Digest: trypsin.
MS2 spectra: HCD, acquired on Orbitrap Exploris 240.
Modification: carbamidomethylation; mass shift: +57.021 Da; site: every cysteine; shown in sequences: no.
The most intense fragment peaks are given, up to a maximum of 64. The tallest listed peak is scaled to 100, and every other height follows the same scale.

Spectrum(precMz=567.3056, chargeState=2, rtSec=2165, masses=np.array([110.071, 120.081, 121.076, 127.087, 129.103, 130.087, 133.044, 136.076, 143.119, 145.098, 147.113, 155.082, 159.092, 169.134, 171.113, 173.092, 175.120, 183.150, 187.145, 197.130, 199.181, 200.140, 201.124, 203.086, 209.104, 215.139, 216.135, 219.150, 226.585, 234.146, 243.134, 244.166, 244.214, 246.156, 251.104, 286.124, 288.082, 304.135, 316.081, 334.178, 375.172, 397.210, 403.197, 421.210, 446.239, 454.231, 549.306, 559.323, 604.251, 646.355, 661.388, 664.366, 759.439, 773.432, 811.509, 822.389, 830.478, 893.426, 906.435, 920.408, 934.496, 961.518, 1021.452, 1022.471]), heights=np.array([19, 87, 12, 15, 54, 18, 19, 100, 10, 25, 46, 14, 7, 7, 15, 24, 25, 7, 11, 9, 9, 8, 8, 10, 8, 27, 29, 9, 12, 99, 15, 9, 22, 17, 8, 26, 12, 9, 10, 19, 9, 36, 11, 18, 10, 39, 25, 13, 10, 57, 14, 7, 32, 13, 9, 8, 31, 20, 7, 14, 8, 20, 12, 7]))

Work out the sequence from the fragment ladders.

At charge 2+, a precursor m/z of 567.3056 gives a neutral mass of 1132.597 Da.

In the y series, reading runs from the C-terminus and begins at water plus a proton (19.018):
y1 175.120: +156.102 = R
y2 246.156: +71.036 = A
y4 446.239: +200.083 = a gap that fits A + E (order open)
y5 559.323: +113.084 = L/I
y6 646.355: +87.032 = S
y7 759.439: +113.084 = L/I
y8 830.478: +71.039 = A
y9 961.518: +131.040 = M
Step from the last y ion to MH+: 172.09 = a gap that fits A + T (order open)

Reading the b ions from the N-terminus, with a proton (1.007) as the start:
b2 173.092: +172.085 = a gap that fits A + T (order open)
b3 304.135: +131.043 = M
b4 375.172: +71.037 = A

From these steps alone: (172.085 Da)MALSL(200.083 Da)AR. Mass does not tell L from I, so L stands for either.

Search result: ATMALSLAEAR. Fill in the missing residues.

- AT: calculated 172.085, observed 172.085
- AE: calculated 200.080, observed 200.083
Peptide mass: 1132.591 Da (calculated).

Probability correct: 0.99
Assignments: a2 at 145.098, b2-H2O at 155.082, b2 at 173.092, y1 at 175.120, y2 at 246.156, b3-H2O at 286.124, b3 at 304.135, b4 at 375.172, y4 at 446.239, y5 at 559.323, y6 at 646.355, y7 at 759.439, y8 at 830.478, y9 at 961.518